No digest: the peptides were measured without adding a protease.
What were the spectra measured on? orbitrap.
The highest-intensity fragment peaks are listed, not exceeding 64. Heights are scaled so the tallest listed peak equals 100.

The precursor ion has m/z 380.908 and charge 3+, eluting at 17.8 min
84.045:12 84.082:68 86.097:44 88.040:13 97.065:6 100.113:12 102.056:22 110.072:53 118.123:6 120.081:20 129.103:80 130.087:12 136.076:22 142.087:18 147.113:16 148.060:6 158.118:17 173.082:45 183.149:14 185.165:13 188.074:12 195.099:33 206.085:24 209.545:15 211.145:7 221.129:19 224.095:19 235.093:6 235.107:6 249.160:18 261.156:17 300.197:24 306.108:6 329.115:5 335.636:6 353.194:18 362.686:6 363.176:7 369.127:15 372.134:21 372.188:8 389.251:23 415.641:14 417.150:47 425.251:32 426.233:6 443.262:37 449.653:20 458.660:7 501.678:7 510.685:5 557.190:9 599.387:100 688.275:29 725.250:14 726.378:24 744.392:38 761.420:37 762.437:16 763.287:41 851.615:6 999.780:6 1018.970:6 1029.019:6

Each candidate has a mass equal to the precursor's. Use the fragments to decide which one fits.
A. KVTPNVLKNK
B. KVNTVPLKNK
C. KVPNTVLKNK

It is B, KVNTVPLKNK. b and y ions matched in the spectrum: 3 for A, 6 for B and 3 for C.

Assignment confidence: very strong
Ions assigned:
599.387	y5
129.103	y1-H2O
84.082	Imm-K-NH3
86.097	Imm-L/I
443.262	b4
425.251	b4-H2O
300.197	y5 2+
389.251	y3
261.156	y2
147.113	y1
130.087	y1-NH3
211.145	b2-NH3
426.233	b4-NH3